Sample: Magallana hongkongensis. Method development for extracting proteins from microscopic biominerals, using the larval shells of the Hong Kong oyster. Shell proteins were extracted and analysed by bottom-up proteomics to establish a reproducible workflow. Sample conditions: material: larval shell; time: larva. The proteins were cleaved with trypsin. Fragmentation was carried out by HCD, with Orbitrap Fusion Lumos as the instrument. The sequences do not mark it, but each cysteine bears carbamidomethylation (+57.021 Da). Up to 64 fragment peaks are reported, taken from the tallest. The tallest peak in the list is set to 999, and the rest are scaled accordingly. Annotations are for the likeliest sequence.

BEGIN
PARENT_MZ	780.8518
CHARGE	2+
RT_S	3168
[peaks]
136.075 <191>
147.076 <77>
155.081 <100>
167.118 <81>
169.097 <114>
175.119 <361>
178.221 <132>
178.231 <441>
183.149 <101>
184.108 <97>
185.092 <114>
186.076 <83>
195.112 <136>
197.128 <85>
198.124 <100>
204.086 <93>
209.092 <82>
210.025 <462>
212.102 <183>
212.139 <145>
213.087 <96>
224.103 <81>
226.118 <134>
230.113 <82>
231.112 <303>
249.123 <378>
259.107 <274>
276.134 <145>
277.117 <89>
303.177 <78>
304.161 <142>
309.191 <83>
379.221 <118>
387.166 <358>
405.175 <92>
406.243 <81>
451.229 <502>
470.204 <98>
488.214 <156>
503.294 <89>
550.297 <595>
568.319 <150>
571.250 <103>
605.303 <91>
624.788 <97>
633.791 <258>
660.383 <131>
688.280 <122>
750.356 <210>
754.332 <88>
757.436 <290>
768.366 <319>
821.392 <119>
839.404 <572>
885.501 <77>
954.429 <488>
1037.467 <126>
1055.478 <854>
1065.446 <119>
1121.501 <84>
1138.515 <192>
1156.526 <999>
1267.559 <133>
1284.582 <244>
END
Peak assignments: 175.119 y1, 304.161 y2, 451.229 y3, 550.297 y4, 768.366 y5, 839.404 y6, 954.429 y7, 1055.478 y8, 1156.526 y9, 1284.582 y10, 277.117 b2, 405.175 b3, 750.356 y5-H2O, 821.392 y6-H2O, 1037.467 y8-H2O, 1138.515 y9-H2O, 1267.559 y10-NH3, 633.791 y10-H2O++, 259.107 b2-H2O, 387.166 b3-H2O, 488.214 b4-H2O, 249.123 a2, 212.102 int. QT-H2O, 230.113 int. QT, 276.134 int. FQ
Best match: EFQTTDAW(diox)VFER (0.90)
PTMs: dioxidation on W8 | Monoisotopic mass: 1559.6892 Da | Precursor mass error: -0.1 ppm | Share of listed intensity explained: 60% | Precursor neutral mass: 1559.689 Da | Order not shown by the fragments: E1-F2